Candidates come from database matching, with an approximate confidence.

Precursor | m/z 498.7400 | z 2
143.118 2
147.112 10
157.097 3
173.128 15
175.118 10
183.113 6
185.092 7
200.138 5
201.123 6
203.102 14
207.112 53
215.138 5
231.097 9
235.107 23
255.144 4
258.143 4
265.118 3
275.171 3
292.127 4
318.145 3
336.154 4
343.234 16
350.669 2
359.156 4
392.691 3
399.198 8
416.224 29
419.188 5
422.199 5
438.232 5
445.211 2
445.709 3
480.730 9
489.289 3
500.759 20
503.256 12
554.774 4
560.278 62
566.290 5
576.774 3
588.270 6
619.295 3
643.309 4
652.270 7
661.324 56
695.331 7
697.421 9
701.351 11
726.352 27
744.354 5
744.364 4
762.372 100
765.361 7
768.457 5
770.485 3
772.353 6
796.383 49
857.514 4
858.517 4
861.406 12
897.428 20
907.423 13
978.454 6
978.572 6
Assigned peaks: 175.118 [y1+] | 416.224 [y4+] | 503.256 [y5+] | 560.278 [y6+] | 661.324 [y7+] | 762.372 [y8+] | 235.107 [b2+] | 336.154 [b3+] | 399.198 [y4-NH3+] | 643.309 [y7-H2O+] | 744.364 [y8-H2O+] | 907.423 [y9-H2O+] | 318.145 [b3-H2O+] | 419.188 [b4-H2O+] | 207.112 [a2+] | 157.097 [internal-SP-CO] | 185.092 [internal-SP] | 203.102 [internal-TT] | 265.118 [internal-YT]
Peptide call: AYTTGSPGSR
Match confidence: 99%
Modifications: none
Calculated monoisotopic mass: 995.4672 Da
Cleavages seen: 6 of 9
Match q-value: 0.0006
Neutral mass: 995.465 Da
Stretches of unproven order: A1-Y2, P7-S9

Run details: This one is from Homo sapiens. Sample conditions: material: kidney glomeruli (laser-microdissected, FFPE biopsy); clinical group: membranous nephropathy. Proteolytic enzyme: trypsin. Tandem mass spectra were obtained on Q Exactive.